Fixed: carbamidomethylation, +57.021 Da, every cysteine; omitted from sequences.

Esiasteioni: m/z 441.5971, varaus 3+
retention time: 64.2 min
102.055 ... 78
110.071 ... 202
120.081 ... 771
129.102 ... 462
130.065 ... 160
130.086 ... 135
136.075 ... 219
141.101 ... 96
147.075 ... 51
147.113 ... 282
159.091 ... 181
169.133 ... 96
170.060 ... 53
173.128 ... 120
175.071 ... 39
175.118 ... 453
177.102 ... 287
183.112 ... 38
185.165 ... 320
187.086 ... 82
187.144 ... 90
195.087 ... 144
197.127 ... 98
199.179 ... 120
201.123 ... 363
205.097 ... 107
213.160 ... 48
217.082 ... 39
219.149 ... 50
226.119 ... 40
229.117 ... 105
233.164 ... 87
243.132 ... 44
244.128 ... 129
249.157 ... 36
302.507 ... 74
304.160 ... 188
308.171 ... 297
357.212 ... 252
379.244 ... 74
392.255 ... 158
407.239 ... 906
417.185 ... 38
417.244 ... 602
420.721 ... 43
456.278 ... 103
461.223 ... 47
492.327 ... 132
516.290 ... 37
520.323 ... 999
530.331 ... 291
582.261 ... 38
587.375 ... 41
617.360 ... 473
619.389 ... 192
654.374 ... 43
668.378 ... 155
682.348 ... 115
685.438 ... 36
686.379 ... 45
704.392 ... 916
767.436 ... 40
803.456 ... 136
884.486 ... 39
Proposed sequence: HGIVIVSSILER
Reliability: 0.99
Modifications: none
Calculated monoisotopic mass: 1321.7718 Da
Intensity explained: 59%
Protein: Beta-ureidopropionase (100113520, A0A7M7G525)
Organism: Nasonia vitripennis
What each peak is:
102.055 ... 78 = immonium E
110.071 ... 202 = immonium H
120.081 ... 771 = ?
129.102 ... 462 = ?
130.065 ... 160 = ?
130.086 ... 135 = ?
136.075 ... 219 = ?
141.101 ... 96 = ?
147.075 ... 51 = int SS-CO
147.113 ... 282 = ?
159.091 ... 181 = ?
169.133 ... 96 = ?
170.060 ... 53 = ?
173.128 ... 120 = int SI-CO
175.071 ... 39 = int SS
175.118 ... 453 = y_1
177.102 ... 287 = ?
183.112 ... 38 = int SI-H2O
185.165 ... 320 = int IV-CO
187.086 ... 82 = ?
187.144 ... 90 = ?
195.087 ... 144 = b_2
197.127 ... 98 = ?
199.179 ... 120 = ?
201.123 ... 363 = int SI
205.097 ... 107 = ?
213.160 ... 48 = int IV
217.082 ... 39 = ?
219.149 ... 50 = ?
226.119 ... 40 = ?
229.117 ... 105 = ?
233.164 ... 87 = ?
243.132 ... 44 = int LE
244.128 ... 129 = ?
249.157 ... 36 = ?
302.507 ... 74 = ?
304.160 ... 188 = y_2
308.171 ... 297 = b_3
357.212 ... 252 = ?
379.244 ... 74 = a_4
392.255 ... 158 = ?
407.239 ... 906 = b_4
417.185 ... 38 = ?
417.244 ... 602 = y_3
420.721 ... 43 = ?
456.278 ... 103 = ?
461.223 ... 47 = ?
492.327 ... 132 = a_5
516.290 ... 37 = ?
520.323 ... 999 = b_5
530.331 ... 291 = y_4
582.261 ... 38 = ?
587.375 ... 41 = ?
617.360 ... 473 = y_5
619.389 ... 192 = b_6
654.374 ... 43 = ?
668.378 ... 155 = ?
682.348 ... 115 = ?
685.438 ... 36 = ?
686.379 ... 45 = y_6-H2O
704.392 ... 916 = y_6
767.436 ... 40 = ?
803.456 ... 136 = y_7
884.486 ... 39 = ?

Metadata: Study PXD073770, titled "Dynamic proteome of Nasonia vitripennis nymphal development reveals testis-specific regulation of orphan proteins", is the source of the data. The sample derives from Nasonia vitripennis. The proteins underwent trypsin digestion. Spectrometer: Q Exactive HF.